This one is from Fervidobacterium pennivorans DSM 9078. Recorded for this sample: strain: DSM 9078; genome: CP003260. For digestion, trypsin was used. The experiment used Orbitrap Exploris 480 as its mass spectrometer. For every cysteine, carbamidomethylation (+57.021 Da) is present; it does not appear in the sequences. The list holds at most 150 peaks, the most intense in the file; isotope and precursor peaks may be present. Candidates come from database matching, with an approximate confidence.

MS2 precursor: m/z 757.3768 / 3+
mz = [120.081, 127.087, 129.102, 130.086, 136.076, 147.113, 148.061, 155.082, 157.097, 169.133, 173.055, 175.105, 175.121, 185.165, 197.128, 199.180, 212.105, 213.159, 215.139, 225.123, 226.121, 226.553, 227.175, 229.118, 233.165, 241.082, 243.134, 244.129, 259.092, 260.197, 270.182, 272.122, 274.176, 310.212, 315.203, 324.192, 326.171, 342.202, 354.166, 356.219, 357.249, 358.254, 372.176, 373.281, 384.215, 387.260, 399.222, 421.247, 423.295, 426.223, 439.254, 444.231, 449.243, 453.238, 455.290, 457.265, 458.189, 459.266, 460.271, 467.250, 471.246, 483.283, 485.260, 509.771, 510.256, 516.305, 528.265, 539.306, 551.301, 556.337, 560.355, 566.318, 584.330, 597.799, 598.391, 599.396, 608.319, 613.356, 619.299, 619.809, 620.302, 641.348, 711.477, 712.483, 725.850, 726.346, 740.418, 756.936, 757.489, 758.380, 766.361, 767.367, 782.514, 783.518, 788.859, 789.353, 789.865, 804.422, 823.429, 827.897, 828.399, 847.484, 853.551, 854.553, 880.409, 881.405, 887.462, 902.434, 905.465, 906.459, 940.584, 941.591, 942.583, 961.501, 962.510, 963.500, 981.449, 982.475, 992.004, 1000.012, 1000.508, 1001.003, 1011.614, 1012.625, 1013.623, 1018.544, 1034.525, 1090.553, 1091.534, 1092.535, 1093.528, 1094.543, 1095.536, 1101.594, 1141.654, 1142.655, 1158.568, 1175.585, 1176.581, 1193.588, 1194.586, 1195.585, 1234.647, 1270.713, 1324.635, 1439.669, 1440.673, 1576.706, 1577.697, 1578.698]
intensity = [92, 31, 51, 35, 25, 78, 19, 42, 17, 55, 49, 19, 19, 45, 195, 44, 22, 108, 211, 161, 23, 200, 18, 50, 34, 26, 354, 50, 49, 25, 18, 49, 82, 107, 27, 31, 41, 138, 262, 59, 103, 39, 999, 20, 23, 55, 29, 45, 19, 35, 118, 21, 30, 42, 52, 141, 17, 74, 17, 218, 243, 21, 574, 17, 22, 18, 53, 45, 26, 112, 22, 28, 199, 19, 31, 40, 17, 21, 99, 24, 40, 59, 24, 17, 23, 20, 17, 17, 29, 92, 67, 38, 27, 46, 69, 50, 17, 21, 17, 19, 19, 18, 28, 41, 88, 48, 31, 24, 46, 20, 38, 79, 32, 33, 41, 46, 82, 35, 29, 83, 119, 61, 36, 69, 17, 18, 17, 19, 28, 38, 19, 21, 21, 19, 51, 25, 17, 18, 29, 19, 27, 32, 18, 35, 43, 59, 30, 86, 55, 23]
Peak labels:
ion	m/z
immonium F	120.081
b2	173.055
y1	175.121
a3	244.129
b3	272.122
y5	459.266
y5 iso1	460.271
y6	619.299
y6 iso1	620.302
y7	766.361
y7 iso1	767.367
y14++	788.859
y14++ iso1	789.353
y8	880.409
y8 iso1	881.405
y9	981.449
y18++	1000.012
y18++ iso1	1000.508
y18++ iso2	1001.003
y10	1094.543
b11-H2O	1158.568
b11	1176.581
y11	1195.585
y12	1324.635
y13	1439.669
y13 iso1	1440.673
y14	1576.706
y14 iso1	1577.697
y14 iso2	1578.698
Best match: DGVPVLIHDETLTNFCGAGVR - 90%
Modifications: only the fixed ones
Molecular formula: C98H156N28O32S
Error: -3.3 ppm
Intensity explained: 17%
From protein: Glycerophosphoryl diester phosphodiesterase (Ferpe_0894, H9UBW3)
Order not fixed by the main ion series: D1-G2, P4-I7, G17-V20
Probably mixed in: ELEEASAALGALPLK (2+, m/z 756.42): y1 147.113, b2 243.134, y2 260.197, y3 357.249, b3 372.176, y6 598.391, y7 711.477, y8 782.514, y9 853.551, y10 940.584, y11 1011.614